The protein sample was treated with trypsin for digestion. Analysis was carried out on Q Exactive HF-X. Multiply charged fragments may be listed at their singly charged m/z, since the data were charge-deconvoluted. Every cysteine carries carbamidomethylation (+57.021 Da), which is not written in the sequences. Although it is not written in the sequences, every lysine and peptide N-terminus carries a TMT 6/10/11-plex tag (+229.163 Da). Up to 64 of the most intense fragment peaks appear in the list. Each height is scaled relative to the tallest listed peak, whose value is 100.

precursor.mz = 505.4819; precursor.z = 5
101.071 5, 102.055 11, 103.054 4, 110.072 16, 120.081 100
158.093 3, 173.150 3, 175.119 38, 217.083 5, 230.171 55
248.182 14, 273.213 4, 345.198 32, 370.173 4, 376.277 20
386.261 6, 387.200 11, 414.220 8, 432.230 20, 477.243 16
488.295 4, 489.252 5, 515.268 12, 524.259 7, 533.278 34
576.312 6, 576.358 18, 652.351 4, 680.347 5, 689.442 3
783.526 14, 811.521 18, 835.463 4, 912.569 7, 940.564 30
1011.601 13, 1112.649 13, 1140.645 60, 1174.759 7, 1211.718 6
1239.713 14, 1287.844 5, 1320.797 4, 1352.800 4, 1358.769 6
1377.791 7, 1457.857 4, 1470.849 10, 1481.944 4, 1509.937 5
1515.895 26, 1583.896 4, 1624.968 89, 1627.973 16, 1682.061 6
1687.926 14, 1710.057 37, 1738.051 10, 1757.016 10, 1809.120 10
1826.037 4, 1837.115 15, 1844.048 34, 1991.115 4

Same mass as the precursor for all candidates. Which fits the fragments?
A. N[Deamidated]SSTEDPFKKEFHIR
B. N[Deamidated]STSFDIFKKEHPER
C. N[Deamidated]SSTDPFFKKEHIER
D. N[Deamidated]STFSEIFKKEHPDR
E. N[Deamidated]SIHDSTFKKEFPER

D fits best.

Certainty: 99%
Fragment ions: [(175.119, "y1"), (387.200, "y3"), (524.259, "y4"), (1627.973, "y9"), (1757.016, "y10"), (1844.048, "y11"), (1991.115, "y12"), (345.198, "b1"), (432.230, "b2"), (533.278, "b3"), (680.347, "b4"), (158.093, "y1-NH3"), (370.173, "y3-NH3"), (1826.037, "y11-H2O"), (414.220, "b2-H2O"), (515.268, "b3-H2O"), (652.351, "a4"), (102.055, "immonium E"), (110.072, "immonium H"), (120.081, "immonium F"), (230.171, "whole tag")]